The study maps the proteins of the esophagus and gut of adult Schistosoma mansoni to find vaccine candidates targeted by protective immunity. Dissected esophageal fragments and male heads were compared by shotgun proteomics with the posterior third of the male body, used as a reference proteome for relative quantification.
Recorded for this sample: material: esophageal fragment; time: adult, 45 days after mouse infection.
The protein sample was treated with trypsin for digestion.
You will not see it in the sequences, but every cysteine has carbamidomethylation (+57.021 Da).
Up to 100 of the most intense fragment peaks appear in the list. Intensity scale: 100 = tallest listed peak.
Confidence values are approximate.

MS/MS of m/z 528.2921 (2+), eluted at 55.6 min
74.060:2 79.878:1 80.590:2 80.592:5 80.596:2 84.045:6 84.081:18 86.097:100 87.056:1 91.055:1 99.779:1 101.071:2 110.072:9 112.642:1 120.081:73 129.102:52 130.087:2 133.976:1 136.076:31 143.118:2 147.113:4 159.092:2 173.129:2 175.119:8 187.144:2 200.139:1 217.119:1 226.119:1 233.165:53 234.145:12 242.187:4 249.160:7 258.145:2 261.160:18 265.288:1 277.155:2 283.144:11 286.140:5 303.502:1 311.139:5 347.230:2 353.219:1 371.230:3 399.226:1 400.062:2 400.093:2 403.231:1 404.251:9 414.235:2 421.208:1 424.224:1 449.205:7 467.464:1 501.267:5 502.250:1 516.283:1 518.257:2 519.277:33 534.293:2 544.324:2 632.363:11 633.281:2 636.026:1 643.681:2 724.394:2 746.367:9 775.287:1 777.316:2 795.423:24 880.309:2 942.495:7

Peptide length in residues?
9 residues long.

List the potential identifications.
* LFYIN[+0.9840]GLKS (prob. 0.99)

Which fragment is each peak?
y2 = 234.145, y3 = 347.230, y4 = 404.251, y5 = 519.277, y6 = 632.363, y7 = 795.423, y8 = 942.495, b2 = 261.160, b3 = 424.224, y2-17 = 217.119, y5-18 = 501.267, y5-17 = 502.250, a2 = 233.165, internal-LK = 242.187, internal-YI-28 = 249.160, internal-YI = 277.155, internal-FY-28 = 283.144, internal-IN[+0.9840]G = 286.140, internal-FY = 311.139, internal-IN[+0.9840]GL = 399.226, internal-N[+0.9840]GLK = 414.235, internal-YIN[+0.9840]G = 449.205, K-17 immonium = 84.081, L/I immonium = 86.097, F immonium = 120.081, Y immonium = 136.076

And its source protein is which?
Caspase-3 (C4Q500), residues 288 to 296.